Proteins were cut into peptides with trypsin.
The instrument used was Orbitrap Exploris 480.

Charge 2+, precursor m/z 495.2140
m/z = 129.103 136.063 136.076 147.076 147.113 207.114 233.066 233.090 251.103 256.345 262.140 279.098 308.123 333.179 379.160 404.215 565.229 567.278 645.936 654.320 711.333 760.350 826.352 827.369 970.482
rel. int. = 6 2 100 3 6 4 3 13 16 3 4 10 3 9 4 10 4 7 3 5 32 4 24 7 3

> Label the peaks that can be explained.
147.113 → y(1) +K
262.140 → y(2) +D
333.179 → y(3) +A
404.215 → y(4) +A
567.278 → y(5) +Y
711.333 → y(7) +GS
826.352 → y(8) +D
279.098 → b(2) +YD
129.103 → y(1)-H2O
251.103 → a(2)
308.123 → a(3)
379.160 → internal GSYA
136.076 → imm(Y)

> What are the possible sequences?
  YDGSYAADK, very strong

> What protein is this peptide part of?
Glucan 1,3-beta-glucosidase A (exgA, Q7Z9L3, Aspergillus oryzae), residues 319 to 327.

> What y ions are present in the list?
y1, y2, y3, y4, y5, y7 and y8.

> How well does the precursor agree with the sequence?
Compared with the calculated m/z (495.2142), the error amounts to -0.3 ppm.